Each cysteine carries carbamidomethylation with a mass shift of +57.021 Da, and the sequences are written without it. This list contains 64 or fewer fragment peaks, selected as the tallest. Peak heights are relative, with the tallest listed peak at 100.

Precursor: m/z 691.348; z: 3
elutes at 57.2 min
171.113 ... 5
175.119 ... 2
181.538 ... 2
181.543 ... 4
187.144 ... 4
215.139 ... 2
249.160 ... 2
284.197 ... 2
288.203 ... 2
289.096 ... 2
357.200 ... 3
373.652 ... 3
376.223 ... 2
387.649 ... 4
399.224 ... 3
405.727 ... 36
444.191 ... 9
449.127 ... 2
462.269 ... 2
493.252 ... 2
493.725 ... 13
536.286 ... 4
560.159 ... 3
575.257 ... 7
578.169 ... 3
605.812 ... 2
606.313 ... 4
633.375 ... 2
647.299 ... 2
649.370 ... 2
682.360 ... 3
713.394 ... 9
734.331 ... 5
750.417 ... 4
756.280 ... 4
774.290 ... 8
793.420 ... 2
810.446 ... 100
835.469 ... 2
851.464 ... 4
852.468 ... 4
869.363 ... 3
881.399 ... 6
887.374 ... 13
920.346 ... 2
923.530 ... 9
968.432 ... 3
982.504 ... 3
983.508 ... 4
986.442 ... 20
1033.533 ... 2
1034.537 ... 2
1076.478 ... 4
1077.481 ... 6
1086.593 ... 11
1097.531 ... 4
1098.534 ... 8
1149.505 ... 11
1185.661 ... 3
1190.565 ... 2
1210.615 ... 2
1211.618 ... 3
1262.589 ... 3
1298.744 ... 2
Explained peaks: 175.119: y(1) +R; 288.203: y(2) +L; 713.394: y(6); 357.200: y(6)²⁺; 810.446: y(7) +P; 405.727: y(7)²⁺; 923.530: y(8) +I; 462.269: y(8)²⁺; 1086.593: y(9) +Y; 1185.661: y(10) +V; 1298.744: y(11) +L; 578.169: b(4); 774.290: b(6) +PV; 887.374: b(7) +L; 986.442: b(8) +V; 1149.505: b(9) +Y; 1262.589: b(10) +I; 793.420: y(7)-NH3; 560.159: b(4)-H2O; 756.280: b(6)-H2O; 869.363: b(7)-H2O; 968.432: b(8)-H2O; 289.096: internal CQ; 376.223: internal LVY; 449.127: internal CCQ
Peptide: ECCQPVLVYIPPQAELR
Assignment confidence: 0.99
Mods: only the fixed ones | Formula: C91H146N24O27S2 | Theoretical neutral mass: 2071.0231 Da | Bonds covered: 9 of 16 | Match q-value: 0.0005 | Source protein: Acetyl-CoA carboxylase 1 (ACACA, Q13085) | Location: 2073-2089 | Residues the ladder does not order: E1-Q4, P5-V6, P12-E15

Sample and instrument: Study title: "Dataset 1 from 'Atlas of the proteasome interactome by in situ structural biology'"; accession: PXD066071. The specimen is from Homo sapiens. Recorded for this sample: treatment: in situ SDA crosslinking with UV; fraction: SEC fraction 8. Digestion: trypsin. Which instrument? Orbitrap Eclipse.